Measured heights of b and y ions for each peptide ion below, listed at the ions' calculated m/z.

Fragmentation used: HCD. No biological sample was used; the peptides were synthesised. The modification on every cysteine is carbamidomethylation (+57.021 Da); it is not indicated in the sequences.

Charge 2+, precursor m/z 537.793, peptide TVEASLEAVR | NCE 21
Mz:175.119, abundance:6, id:y1+ | Mz:201.123, abundance:91, id:b2+ | Mz:274.187, abundance:4, id:y2+ | Mz:330.166, abundance:21, id:b3+ | Mz:337.695, abundance:1, id:y6++ | Mz:345.224, abundance:9, id:y3+ | Mz:373.214, abundance:1, id:y7++ | Mz:401.203, abundance:12, id:b4+
Mz:437.735, abundance:16, id:y8++ | Mz:474.267, abundance:15, id:y4+ | Mz:487.269, abundance:5, id:y9++ | Mz:488.235, abundance:4, id:b5+ | Mz:587.351, abundance:11, id:y5+ | Mz:601.319, abundance:2, id:b6+ | Mz:674.383, abundance:25, id:y6+ | Mz:730.362, abundance:1, id:b7+
Mz:745.420, abundance:28, id:y7+ | Mz:874.463, abundance:100, id:y8+

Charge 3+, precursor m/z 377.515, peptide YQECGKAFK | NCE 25
Mz:147.113, abundance:73, id:y1+ | Mz:275.671, abundance:7, id:y5++ | Mz:292.129, abundance:40, id:b2+ | Mz:294.181, abundance:40, id:y2+ | Mz:355.686, abundance:53, id:y6++ | Mz:365.218, abundance:53, id:y3+ | Mz:420.208, abundance:100, id:y7++ | Mz:484.237, abundance:87, id:y8++
Mz:493.313, abundance:7, id:y4+ | Mz:550.335, abundance:60, id:y5+ | Mz:710.365, abundance:47, id:y6+

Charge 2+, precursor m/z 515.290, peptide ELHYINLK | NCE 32
Mz:147.113, abundance:42, id:y1+ | Mz:243.134, abundance:2, id:b2+ | Mz:260.197, abundance:18, id:y2+ | Mz:374.240, abundance:20, id:y3+ | Mz:380.193, abundance:37, id:b3+ | Mz:394.227, abundance:100, id:y6++ | Mz:450.769, abundance:9, id:y7++ | Mz:487.324, abundance:20, id:y4+
Mz:543.256, abundance:14, id:b4+ | Mz:650.387, abundance:49, id:y5+ | Mz:656.340, abundance:10, id:b5+ | Mz:770.383, abundance:20, id:b6+ | Mz:787.446, abundance:23, id:y6+ | Mz:883.467, abundance:5, id:b7+

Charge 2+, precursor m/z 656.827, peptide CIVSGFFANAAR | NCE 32
Mz:175.119, abundance:11, id:y1+ | Mz:274.122, abundance:93, id:b2+ | Mz:317.193, abundance:3, id:y3+ | Mz:373.190, abundance:18, id:b3+ | Mz:431.236, abundance:6, id:y4+ | Mz:460.222, abundance:3, id:b4+ | Mz:502.273, abundance:13, id:y5+ | Mz:649.342, abundance:21, id:y6+
Mz:796.410, abundance:13, id:y7+ | Mz:853.432, abundance:39, id:y8+ | Mz:940.464, abundance:100, id:y9+ | Mz:1039.532, abundance:99, id:y10+ | Mz:1152.616, abundance:2, id:y11+